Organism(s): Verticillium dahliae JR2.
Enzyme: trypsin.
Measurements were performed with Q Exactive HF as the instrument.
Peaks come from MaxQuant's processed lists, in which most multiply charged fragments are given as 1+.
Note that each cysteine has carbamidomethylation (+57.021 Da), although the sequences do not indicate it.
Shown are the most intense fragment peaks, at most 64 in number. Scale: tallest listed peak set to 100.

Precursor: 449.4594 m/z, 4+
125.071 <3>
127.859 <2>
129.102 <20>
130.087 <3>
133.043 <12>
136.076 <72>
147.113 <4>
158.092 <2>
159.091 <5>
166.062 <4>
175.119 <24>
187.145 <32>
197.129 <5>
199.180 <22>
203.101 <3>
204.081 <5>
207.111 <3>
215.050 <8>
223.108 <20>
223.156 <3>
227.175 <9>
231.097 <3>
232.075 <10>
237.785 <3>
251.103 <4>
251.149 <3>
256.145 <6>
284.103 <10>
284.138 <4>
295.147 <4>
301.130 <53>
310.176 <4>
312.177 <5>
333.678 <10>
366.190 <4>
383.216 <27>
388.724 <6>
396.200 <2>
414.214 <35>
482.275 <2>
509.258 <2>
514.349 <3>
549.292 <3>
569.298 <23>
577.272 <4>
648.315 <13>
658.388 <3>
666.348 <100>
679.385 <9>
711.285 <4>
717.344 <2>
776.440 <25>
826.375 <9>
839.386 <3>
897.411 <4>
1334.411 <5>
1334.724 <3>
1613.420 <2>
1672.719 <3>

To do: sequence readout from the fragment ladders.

A precursor at m/z 449.4594 with charge 4+ means a neutral mass of 1793.808 Da.

Here is the y series, read from the C-terminus and starting from water plus a proton (19.018):
y1 175.119: +156.101 = R
y2 312.177: +137.058 = H
y3 383.216: +71.039 = A
y4 569.298: +186.082 = W
y5 666.348: +97.050 = P
y6 826.375: +160.027 = C(+57.02)
y7 897.411: +71.036 = A
From the last y ion to the whole peptide (MH+): 897.40 = a gap of unknown composition

Stepping through the b ions from the N-terminus, beginning from a proton (1.007):
b2 301.130: +300.123 = a gap that may be H + Y, or N + W (this step gives no order)
b3 414.214: +113.084 = L/I
b4 577.272: +163.058 = Y
b5 648.315: +71.043 = A

Given the precursor mass, the b ion at 648.315 and the y ion at 897.411 break bonds that are 250.10 apart: a gap that may be S + Y (this step gives no order)

That gives [300.123]LYA[250.10]ACPWAHR; these steps do not settle the rest. L stands for leucine or isoleucine, which have the same mass.

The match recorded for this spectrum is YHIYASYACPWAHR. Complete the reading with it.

The gap of 300.123 is YH, calculated 300.122.
The gap of 250.10 is SY, calculated 250.095.
Calculated mass 1793.810 Da; observed 1793.808 Da.

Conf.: near certain
Matched peaks:
- 133.043: imm C(cam)
- 136.076: imm Y
- 158.092: y1-NH3
- 159.091: imm W
- 175.119: y1
- 204.081: int(AC-CO)
- 223.108: int(SY-CO)
- 223.156: int(HI-CO)
- 232.075: int(AC)
- 251.103: int(SY)
- 251.149: int(HI)
- 256.145: int(PW-CO)
- 284.138: int(PW)
- 295.147: y2-NH3
- 301.130: b2
- 312.177: y2
- 333.678: y5^2+
- 366.190: y3-NH3
- 383.216: y3
- 396.200: b3-H2O
- 414.214: b3
- 569.298: y4
- 577.272: b4
- 648.315: b5
- 666.348: y5
- 717.344: b6-H2O
- 826.375: y6
- 897.411: y7